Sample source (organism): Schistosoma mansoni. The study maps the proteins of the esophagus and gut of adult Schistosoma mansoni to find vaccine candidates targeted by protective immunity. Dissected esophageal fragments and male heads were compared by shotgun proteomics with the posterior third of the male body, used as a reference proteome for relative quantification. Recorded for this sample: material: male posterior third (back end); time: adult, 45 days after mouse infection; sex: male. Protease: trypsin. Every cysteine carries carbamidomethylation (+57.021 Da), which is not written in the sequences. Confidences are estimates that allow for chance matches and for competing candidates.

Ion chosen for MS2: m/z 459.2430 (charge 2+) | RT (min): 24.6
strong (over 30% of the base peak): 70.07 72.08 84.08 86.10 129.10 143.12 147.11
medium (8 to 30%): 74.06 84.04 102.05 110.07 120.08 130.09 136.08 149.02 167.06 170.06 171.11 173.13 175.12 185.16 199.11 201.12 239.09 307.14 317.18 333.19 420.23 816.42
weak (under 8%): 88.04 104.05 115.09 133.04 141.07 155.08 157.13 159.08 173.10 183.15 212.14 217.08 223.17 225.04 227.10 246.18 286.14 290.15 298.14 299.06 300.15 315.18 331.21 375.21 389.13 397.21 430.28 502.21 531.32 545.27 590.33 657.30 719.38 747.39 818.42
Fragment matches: 86.10 is imm L/I, 72.08 is imm V, 129.10 is y1-18, 70.07 is imm P, 84.08 is imm K-17, 147.11 is y1, 74.06 is a1, 307.14 is y2, 130.09 is y1-17, 171.11 is a2, 84.04 is imm E-18, 199.11 is b2, 102.05 is imm E, 420.23 is y3, 590.33 is y5, 227.10 is int(PE), 133.04 is imm C(cam), 719.38 is y6, 298.14 is int(PEA), 397.21 is int(PEAV), 300.15 is a3
Proposed peptide: TPEAVICK (firm, 99%)
PTMs: only the fixed ones | Elemental formula: C39H68N10O13S | Calculated monoisotopic mass: 916.4688 Da | Error: +2.9 ppm | Protein: 5'-deoxynucleotidase HDDC2 (A0A5K4EZX9) | Residues: 125-132 | Species: Schistosoma mansoni | Order not fixed by the main ion series: T1-P2, A4-V5